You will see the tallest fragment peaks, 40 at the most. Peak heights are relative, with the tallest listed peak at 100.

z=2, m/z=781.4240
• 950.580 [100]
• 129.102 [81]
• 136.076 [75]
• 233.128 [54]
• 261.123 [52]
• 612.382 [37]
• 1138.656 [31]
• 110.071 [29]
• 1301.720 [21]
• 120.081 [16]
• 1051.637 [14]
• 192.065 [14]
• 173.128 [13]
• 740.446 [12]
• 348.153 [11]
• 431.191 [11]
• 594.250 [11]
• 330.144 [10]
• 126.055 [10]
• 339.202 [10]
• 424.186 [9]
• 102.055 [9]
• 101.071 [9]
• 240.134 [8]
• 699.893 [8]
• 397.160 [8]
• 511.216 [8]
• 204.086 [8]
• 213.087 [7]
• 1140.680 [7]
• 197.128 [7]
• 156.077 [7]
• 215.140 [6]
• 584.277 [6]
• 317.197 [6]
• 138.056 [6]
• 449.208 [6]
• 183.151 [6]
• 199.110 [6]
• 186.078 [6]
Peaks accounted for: y3 (317.197), y6 (612.382), y7 (740.446), y9 (950.580), y10 (1051.637), y11 (1138.656), y12 (1301.720), y13++ (699.893), b2 (261.123), b3 (424.186), b4 (511.216), b5-H2O (594.250), a2 (233.128), PV internal (197.128), PYS-H2O internal (330.144), PIQ internal (339.202), PYS internal (348.153), Imm-Q (101.071), Imm-Y (136.076)
Top candidate: YPYSTPIQPVVRAA (very high)
Calculated mass: 1560.8300 Da; Precursor error: +2.2 ppm; Cleavages seen: 8 of 13; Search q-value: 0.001; Order not fixed by the main ion series: P6-I7, P9-V11, R12-A14

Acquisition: This one is from Diaphorina citri. The study develops methods to extract endogenous peptides from the Asian citrus psyllid, the insect vector of the bacteria causing Huanglongbing, and describes its native peptidome with a focus on candidate neuropeptides. Phenol, chloroform/methanol and TCA/acetone extraction methods were compared. No enzymatic digestion preceded the measurement of these peptides. Mass spectrometer used: Orbitrap Fusion Lumos.